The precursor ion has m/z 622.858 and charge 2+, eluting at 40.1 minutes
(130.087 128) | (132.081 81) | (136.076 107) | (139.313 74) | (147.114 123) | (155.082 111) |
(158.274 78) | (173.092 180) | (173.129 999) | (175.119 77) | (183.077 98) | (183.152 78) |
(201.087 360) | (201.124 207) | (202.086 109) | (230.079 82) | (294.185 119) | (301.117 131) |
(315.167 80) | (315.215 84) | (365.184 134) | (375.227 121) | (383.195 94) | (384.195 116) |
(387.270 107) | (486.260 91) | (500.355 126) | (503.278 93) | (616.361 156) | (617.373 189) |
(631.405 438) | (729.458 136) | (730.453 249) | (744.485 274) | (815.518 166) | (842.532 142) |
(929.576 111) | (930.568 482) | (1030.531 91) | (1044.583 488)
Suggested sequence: SINDAIMIVLR
How sure: near certain, 99%
Modifications: none | Molecular formula: C54H97N15O16S | Matched intensity: 38% | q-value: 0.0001 | Observed mass: 1243.701 Da | Stretches of unproven order: S1-I2, I6-M7, V9-L10
Annotated peaks:
a2: 173.129
y1: 175.119
b2: 201.124
int(ND): 230.079
int(NDA): 301.117
b3: 315.167
y3: 387.270
y4: 500.355
y6: 744.485
y7: 815.518
y9: 1044.583

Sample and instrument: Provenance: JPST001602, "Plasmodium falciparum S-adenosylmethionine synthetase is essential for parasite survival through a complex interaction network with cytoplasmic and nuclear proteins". The peptides come from proteins digested with trypsin. Fragmented by HCD.